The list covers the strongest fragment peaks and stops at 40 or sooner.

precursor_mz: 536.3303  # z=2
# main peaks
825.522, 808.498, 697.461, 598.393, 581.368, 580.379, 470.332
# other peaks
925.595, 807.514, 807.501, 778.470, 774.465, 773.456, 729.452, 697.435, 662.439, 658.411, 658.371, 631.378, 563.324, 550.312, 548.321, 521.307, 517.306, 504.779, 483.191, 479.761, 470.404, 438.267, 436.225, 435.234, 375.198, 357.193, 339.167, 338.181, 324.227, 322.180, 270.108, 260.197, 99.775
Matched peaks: y2 (260.20), internal PLI (324.23), b3-H2O (357.19), b3 (375.20), y4 (470.33), y5-NH3 (581.37), y5 (598.39), y6 (697.46), y7-NH3 (808.50), y7 (825.52)
Top hit: FVQVQPLIK
Certainty: almost certain
Alternative assignments: none close
Bond coverage: 5 of 8

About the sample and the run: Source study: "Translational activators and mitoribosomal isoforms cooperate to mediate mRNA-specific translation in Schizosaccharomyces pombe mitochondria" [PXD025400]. Sample organism: Schizosaccharomyces pombe 927. The sample: material: mitochondria; extract: anti-cMyc immunoprecipitate. Proteolysis was carried out with trypsin. The instrument was timsTOF Pro.